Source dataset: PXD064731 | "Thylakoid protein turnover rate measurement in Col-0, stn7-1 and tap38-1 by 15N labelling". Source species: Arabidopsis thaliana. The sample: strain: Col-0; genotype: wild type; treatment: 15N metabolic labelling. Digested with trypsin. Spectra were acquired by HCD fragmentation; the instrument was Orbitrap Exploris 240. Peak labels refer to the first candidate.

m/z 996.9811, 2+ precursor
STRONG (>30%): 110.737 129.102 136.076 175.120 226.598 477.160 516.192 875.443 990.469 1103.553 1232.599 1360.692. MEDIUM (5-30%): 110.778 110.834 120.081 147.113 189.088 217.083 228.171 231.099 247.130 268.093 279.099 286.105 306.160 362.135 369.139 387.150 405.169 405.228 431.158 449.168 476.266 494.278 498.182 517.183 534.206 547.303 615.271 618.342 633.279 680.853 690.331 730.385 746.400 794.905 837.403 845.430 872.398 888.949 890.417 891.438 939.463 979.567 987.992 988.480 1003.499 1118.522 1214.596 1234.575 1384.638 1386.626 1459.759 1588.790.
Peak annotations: 175.120 [y1]; 189.088 [a2]; 217.083 [b2]; 228.171 [int. VK]; 231.099 [int. TE]; 286.105 [b3-18]; 306.160 [y2]; 387.150 [b4-18]; 405.169 [b4]; 405.228 [y3]; 476.266 [y4]; 516.192 [b5-18]; 534.206 [b5]; 547.303 [y5]; 615.271 [b6-18]; 618.342 [y6]; 633.279 [b6]; 680.853 [y12^2+]; 730.385 [y13^2+]; 746.400 [y7]; 794.905 [y14^2+]; 845.430 [y15^2+]; 872.398 [b8-18]; 875.443 [y8]; 888.949 [y16^2+]; 890.417 [b8]; 939.463 [y17^2+]; 988.480 [parent-17^2+]; 990.469 [y9]; 1003.499 [b9]; 1103.553 [y10]; 1118.522 [b10]; 1214.596 [y11-18]; 1232.599 [y11]; 1360.692 [y12]; 1459.759 [y13]; 1588.790 [y14]
Possible identities: {"DTSTEVKELDEQAAAVMR": 0.99}
Mods: none
Elemental formula: C81H137N23O33S
Error: +0.3 ppm
Intensity explained: 65%
Cleavages seen: 17 of 17
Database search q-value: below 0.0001
Precursor neutral mass: 1991.948 Da
Order not fixed by the main ion series: none